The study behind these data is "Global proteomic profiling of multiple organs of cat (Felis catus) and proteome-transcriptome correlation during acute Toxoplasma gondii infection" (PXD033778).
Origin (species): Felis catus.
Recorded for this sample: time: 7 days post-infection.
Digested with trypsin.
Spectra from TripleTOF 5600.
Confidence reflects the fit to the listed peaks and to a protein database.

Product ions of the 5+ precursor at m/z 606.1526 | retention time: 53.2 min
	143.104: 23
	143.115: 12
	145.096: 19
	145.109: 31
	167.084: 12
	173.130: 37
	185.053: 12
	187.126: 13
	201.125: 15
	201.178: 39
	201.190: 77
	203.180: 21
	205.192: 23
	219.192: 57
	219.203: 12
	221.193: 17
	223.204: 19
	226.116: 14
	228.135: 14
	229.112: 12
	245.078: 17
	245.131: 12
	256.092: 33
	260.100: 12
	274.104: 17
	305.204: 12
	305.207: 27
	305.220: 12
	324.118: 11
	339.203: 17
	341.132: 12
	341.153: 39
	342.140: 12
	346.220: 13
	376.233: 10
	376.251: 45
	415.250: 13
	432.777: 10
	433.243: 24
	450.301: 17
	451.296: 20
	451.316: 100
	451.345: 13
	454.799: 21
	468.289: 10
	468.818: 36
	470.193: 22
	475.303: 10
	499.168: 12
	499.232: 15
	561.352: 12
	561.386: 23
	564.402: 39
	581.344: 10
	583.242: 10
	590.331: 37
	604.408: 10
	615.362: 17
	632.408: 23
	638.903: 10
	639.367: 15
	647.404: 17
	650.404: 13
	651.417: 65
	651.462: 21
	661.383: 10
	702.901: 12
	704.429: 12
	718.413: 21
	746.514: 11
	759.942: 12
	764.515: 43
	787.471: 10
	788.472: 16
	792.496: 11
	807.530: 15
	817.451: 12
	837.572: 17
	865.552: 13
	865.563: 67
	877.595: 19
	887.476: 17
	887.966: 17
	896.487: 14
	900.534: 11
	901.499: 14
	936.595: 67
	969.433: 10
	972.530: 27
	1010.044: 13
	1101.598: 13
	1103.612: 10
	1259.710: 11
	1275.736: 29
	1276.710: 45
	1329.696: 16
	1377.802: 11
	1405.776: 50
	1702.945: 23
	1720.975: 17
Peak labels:
int(DSA-H2O): 256.092
int(DSA): 274.104
b(1): 376.251
y(1): 451.316
y(2): 564.402
y(4)-H2O: 746.514
b(9)^2+: 759.942
y(4): 764.515
b(10)^2+: 817.451
a(3): 837.572
b(3): 865.563
y(5): 877.595
b(12)-H2O^2+: 887.476
b(12)-NH3^2+: 887.966
b(12)^2+: 896.487
b(4): 936.595
b(14)^2+: 1010.044
b(7)-NH3: 1259.710
b(8): 1405.776
b(11)-H2O: 1702.945
Best candidate: [iTRAQ8plex]-AGK[iTRAQ8plex]APQDEIDSAVQMLLSLK[iTRAQ8plex] - 99%
Elemental formula: C112[13C]21H228N33[15N]3O40S; Matched intensity: 29%; Bonds covered: 12 of 19; Protein match: Tryptophan--tRNA ligase, cytoplasmic (WARS1, A0ABI7XNA1); Position in protein: 33-52; Protein's organism: Felis catus; Order taken from the database: G2-K3, P5-E8, S11-A12, V13-Q14, L17-S18